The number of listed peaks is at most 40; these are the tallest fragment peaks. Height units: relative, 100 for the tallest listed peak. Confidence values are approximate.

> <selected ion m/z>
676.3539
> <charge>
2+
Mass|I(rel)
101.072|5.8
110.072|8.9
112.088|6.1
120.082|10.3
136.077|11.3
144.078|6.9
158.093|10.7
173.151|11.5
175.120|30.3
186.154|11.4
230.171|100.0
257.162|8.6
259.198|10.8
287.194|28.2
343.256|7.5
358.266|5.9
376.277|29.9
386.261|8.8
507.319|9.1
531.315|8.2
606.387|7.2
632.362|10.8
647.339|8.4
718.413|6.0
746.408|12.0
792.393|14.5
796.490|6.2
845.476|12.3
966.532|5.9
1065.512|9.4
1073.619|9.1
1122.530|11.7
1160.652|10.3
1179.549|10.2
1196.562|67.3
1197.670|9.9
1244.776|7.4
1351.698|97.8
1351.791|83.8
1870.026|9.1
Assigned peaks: 175.120 = y(1) +R; 1065.512 = y(9); 287.194 = b(1) +(+229.16)-G; 531.315 = b(3) +PF; 632.362 = b(4) +T; 792.393 = b(5) +C(+57.02); 158.093 = y(1)-17; 259.198 = a(1); 1351.698 = precursor; 112.088 = imm. R-17; 120.082 = imm. F; 230.171 = tag ion
Suggested sequence: (+229.16)-GPFTC(+57.02)LNSAR 99%
Formula: C55[13C]4H95N16[15N]O17S
Error: +1.1 ppm
Matched intensity: 46%
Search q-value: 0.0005
Protein: glutaryl-CoA dehydrogenase (ETF) (gcdH, Q0K7X5)
Residues: 247-256
Species: Cupriavidus necator
Measured neutral mass: 1350.693 Da
Residues the ladder does not order: P2-F3, L6-A9

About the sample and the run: The specimen is from Cupriavidus necator H16. Recorded for this sample: strain: H16; material: cells. Enzyme used for proteolysis: trypsin. The mass spectrometer used for acquisition was Q Exactive. Note that fragments of known charge are reported as if singly charged.